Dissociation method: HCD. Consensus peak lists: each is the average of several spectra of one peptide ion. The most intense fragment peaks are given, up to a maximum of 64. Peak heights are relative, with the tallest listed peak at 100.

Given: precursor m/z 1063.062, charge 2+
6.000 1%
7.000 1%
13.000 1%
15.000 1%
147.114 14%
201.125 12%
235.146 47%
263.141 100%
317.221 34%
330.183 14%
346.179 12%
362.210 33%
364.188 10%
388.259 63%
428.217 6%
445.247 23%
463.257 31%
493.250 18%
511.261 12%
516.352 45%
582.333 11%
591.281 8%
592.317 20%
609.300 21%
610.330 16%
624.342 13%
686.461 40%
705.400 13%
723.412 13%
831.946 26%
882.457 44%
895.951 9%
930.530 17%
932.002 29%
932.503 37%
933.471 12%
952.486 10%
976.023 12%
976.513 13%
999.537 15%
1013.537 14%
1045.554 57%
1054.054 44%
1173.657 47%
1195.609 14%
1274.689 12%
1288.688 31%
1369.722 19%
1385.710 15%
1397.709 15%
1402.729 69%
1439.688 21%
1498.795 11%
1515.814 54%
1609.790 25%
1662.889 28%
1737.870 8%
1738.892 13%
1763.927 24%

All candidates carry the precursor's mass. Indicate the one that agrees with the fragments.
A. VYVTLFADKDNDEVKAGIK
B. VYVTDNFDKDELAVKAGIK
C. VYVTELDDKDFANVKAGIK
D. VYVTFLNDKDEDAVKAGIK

Final answer: D, VYVTFLNDKDEDAVKAGIK. A count of matched b and y ions gives 18 for A, 18 for B, 18 for C and 27 for D.

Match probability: 0.99
Marked peaks: 147.114 [y1 +K]; 317.221 [y3 +GI]; 388.259 [y4 +A]; 516.352 [y5 +K]; 686.461 [y7 +AV]; 930.530 [y9 +ED]; 1045.554 [y10 +D]; 1173.657 [y11 +K]; 1288.688 [y12 +D]; 1402.729 [y13 +N]; 1515.814 [y14 +L]; 1662.889 [y15 +F]; 831.946 [y15^2]; 1763.927 [y16 +T]; 932.002 [y17^2 +V]; 1013.537 [y18^2 +Y]; 263.141 [b2 +VY]; 362.210 [b3 +V]; 463.257 [b4 +T]; 610.330 [b5 +F]; 723.412 [b6 +L]; 952.486 [b8 +ND]; 1195.609 [b10 +KD]; 1439.688 [b12 +ED]; 1609.790 [b14 +AV]; 1737.870 [b15 +K]; 933.471 [b17^2 +AG]; 1385.710 [y13-NH3]; 1498.795 [y14-NH3]; 445.247 [b4-H2O]; 592.317 [b5-H2O]; 705.400 [b6-H2O]; 895.951 [b16-H2O^2]; 235.146 [a2]; 582.333 [a5]; 1054.054 [parent-H2O^2]; 201.125 [int. VT]; 346.179 [int. YVT-H2O]; 364.188 [int. YVT]; 511.261 [int. YVTF]; 932.503 [y17^2 13C]; 1738.892 [b15 13C]